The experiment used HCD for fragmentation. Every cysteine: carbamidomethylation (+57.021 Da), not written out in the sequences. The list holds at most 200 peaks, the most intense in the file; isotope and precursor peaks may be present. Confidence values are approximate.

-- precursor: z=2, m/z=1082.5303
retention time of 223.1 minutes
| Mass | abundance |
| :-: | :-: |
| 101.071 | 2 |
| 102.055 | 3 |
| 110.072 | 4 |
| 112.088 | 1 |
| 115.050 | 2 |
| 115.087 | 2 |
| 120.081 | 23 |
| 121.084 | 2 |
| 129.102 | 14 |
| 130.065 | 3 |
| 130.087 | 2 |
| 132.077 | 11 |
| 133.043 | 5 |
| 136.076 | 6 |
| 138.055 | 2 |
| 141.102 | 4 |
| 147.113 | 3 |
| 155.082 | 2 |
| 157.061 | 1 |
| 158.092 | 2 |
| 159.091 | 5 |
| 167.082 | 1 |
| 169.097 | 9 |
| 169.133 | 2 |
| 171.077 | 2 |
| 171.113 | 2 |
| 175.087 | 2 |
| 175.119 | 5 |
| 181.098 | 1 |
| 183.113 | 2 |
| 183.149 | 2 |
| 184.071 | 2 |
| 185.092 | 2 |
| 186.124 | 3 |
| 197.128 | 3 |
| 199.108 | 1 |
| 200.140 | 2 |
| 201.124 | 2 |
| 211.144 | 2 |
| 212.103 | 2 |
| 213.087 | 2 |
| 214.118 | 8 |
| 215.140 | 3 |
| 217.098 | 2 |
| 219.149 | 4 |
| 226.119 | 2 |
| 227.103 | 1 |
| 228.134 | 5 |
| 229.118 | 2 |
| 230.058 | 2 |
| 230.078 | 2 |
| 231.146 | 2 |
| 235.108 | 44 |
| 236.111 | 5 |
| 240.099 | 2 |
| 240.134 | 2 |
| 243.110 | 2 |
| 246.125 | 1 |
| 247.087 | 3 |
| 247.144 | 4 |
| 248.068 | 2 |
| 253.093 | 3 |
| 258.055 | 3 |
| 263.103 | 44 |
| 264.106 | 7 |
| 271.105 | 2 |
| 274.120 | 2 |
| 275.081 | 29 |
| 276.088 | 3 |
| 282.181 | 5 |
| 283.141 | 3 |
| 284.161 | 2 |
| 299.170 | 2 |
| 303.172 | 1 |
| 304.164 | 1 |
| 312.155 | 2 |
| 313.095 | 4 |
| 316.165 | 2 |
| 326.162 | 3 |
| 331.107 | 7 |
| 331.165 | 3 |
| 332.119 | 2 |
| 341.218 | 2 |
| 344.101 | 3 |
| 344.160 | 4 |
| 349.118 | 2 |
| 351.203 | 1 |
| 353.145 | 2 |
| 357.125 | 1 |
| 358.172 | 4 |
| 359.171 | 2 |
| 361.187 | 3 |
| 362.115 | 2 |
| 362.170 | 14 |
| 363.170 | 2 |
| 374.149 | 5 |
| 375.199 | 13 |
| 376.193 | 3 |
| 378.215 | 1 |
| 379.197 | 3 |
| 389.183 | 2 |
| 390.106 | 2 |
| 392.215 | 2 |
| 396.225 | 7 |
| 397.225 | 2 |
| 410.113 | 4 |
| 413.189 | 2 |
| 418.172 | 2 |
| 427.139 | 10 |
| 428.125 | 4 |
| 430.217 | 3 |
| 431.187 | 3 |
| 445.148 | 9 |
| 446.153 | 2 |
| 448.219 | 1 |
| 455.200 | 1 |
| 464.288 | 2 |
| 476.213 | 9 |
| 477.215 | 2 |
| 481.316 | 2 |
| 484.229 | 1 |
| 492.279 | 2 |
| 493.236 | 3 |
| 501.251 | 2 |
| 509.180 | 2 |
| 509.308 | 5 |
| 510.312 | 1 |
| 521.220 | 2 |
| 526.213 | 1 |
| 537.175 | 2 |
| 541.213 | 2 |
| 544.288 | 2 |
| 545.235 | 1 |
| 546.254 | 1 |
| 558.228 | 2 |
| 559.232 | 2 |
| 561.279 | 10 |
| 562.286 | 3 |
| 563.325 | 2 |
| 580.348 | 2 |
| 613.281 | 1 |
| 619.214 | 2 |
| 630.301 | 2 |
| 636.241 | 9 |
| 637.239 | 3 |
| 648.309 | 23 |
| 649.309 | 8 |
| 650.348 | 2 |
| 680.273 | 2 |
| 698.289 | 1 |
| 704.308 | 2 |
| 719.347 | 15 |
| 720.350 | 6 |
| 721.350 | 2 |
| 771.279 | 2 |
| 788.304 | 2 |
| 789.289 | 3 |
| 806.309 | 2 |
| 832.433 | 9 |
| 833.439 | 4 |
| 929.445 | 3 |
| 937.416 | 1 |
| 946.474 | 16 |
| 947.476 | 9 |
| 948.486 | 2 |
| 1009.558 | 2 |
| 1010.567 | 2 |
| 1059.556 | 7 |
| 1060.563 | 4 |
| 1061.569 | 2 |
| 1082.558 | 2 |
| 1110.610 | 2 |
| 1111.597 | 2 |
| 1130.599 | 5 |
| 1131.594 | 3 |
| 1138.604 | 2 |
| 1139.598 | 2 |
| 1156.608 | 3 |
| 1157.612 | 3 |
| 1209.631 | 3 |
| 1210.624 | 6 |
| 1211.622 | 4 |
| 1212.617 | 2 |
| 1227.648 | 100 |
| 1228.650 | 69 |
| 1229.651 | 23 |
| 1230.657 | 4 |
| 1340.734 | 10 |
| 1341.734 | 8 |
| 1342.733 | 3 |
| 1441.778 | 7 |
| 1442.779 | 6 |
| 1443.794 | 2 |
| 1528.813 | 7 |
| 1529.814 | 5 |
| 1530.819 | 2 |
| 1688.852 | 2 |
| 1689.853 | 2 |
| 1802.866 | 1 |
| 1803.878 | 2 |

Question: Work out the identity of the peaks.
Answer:
- imm(E), 102.055
- imm(R-NH3), 112.088
- imm(F), 120.081
- imm(F) isotope, 121.084
- imm(C(cam)), 133.043
- PA-CO internal, 141.102
- imm(W), 159.091
- PA internal, 169.097
- LP-CO internal, 183.149
- VN-CO internal, 186.124
- TL-H2O internal, 197.128
- LN-CO internal, 200.140
- LP internal, 211.144
- VN internal, 214.118
- TL internal, 215.140
- FV-CO internal, 219.149
- LN internal, 228.134
- CS-H2O internal, 230.058
- a2, 235.108
- a2 isotope, 236.111
- SW-CO internal, 246.125
- NC-CO internal, 247.087
- FV internal, 247.144
- CS internal, 248.068
- b2, 263.103
- b2 isotope, 264.106
- SW internal, 274.120
- NC internal, 275.081
- LPA internal, 282.181
- ALN internal, 299.170
- CST-H2O internal, 331.107
- LNL internal, 341.218
- NCS-H2O internal, 344.101
- b3-H2O, 344.160
- CST internal, 349.118
- y3-NH3, 358.172
- y3-NH3 isotope, 359.171
- FVN internal, 361.187
- NCS internal, 362.115
- b3, 362.170
- b3 isotope, 363.170
- VNC internal, 374.149
- y3, 375.199
- PALN internal, 396.225
- PALN internal isotope, 397.225
- SWR internal, 430.217
- a4, 448.219
- b4, 476.213
- b4 isotope, 477.215
- PALNL internal, 509.308
- PALNL internal isotope, 510.312
- FVNC internal, 521.220
- y4, 561.279
- y4 isotope, 562.286
- PALNLA internal, 580.348
- b5-NH3, 619.214
- y5-H2O, 630.301
- b5, 636.241
- b5 isotope, 637.239
- y5, 648.309
- y5 isotope, 649.309
- y6, 719.347
- y6 isotope, 720.350
- y6 2nd isotope, 721.350
- b7-H2O, 806.309
- y7, 832.433
- y7 isotope, 833.439
- y8-NH3, 929.445
- b8, 937.416
- y8, 946.474
- y8 isotope, 947.476
- y8 2nd isotope, 948.486
- y9, 1059.556
- y9 isotope, 1060.563
- y9 2nd isotope, 1061.569
- y10, 1130.599
- y10 isotope, 1131.594
- y11-H2O, 1209.631
- y11-NH3, 1210.624
- y11-NH3 isotope, 1211.622
- y11-NH3 2nd isotope, 1212.617
- y11, 1227.648
- y11 isotope, 1228.650
- y11 2nd isotope, 1229.651
- y11 3rd isotope, 1230.657
- y12, 1340.734
- y12 isotope, 1341.734
- y12 2nd isotope, 1342.733
- y13, 1441.778
- y13 isotope, 1442.779
- y13 2nd isotope, 1443.794
- y14, 1528.813
- y14 isotope, 1529.814
- y14 2nd isotope, 1530.819
- y15, 1688.852
- y15 isotope, 1689.853
- y16, 1802.866
- y16 isotope, 1803.878

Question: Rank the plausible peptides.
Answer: DFVNCSTLPALNLASWREA, high, 99%